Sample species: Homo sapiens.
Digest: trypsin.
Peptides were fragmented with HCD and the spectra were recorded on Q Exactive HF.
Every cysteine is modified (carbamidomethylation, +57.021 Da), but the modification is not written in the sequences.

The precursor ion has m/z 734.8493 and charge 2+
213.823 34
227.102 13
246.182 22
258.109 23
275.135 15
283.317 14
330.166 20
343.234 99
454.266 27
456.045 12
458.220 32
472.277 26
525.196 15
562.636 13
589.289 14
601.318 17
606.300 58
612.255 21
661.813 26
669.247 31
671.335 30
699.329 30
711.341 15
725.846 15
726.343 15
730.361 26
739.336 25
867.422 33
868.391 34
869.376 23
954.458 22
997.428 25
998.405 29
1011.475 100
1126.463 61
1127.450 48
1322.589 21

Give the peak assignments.
y2 = 246.182; y3 = 343.234; y4 = 472.277; y5 = 601.318; y6 = 730.361; y7 = 867.422; y8 = 954.458; y9 = 1011.475; y10 2+ = 606.300; y12 2+ = 699.329; b3 = 258.109; b4 = 458.220; b7 = 739.336; b8 = 868.391; b9 = 997.428; b10 = 1126.463; b11 2+ = 612.255; b12 = 1322.589; y4-H2O = 454.266; y11-H2O 2+ = 661.813; a7 = 711.341; precursor-H2O 2+ = 725.846; precursor-NH3 2+ = 726.343; int(EP) = 227.102; int(EK[Lactyl]) = 330.166; int(HEEE) = 525.196

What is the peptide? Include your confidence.
AGEK[Lactyl]GSHEEEPVK
Conf.: fairly high, 90%

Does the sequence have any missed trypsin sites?
Zero missed sites.

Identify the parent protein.
SWI/SNF-related matrix-associated actin-dependent regulator of chromatin subfamily E member 1-related (HMG20B, Q9P0W2), residues 40 to 52.

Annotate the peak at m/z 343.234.
The identity of the m/z 343.234 peak is y3: the last 3 residues (PVK), charge 1+.

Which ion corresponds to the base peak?
Ion y9 is the peak at m/z 1011.475: the last 9 residues (GSHEEEPVK), charge 1+.